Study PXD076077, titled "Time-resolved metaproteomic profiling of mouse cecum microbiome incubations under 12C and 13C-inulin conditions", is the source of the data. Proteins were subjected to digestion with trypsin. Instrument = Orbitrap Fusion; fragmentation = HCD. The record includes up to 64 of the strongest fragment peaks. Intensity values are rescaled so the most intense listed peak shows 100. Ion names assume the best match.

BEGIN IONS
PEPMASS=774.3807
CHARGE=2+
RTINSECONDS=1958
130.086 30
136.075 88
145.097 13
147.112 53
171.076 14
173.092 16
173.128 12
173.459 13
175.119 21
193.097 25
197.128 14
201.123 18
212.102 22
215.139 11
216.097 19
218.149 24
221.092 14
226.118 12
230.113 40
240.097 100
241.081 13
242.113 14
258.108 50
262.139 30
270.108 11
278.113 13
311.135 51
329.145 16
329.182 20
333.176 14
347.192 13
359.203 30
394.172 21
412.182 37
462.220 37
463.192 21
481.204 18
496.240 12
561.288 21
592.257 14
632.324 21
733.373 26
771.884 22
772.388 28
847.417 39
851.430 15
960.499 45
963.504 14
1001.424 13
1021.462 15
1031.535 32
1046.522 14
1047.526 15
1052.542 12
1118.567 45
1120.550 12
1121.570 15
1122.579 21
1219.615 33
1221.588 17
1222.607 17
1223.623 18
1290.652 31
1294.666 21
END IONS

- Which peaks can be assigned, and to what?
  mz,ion
130.086,y1-NH3+
145.097,internal AT-CO
147.112,y1+
173.092,internal AT
201.123,y2-NH3+
216.097,internal NT
218.149,y2+
230.113,a2+
240.097,b2-H2O+
241.081,b2-NH3+
258.108,b2+
311.135,b3-H2O+
329.145,b3+
329.182,y3-H2O+
347.192,y3+
412.182,b4-H2O+
462.220,y4+
561.288,y5+
632.324,y6+
733.373,y7+
847.417,y8+
960.499,y9+
1031.535,y10+
1118.567,y11+
1219.615,y12+
1290.652,y13+

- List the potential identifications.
  EQATSALNTAVDEAK, almost certain

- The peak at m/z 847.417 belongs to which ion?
  Ion: y8+. m/z: 847.417. Corresponds to the last 8 residues (NTAVDEAK), charge 1+.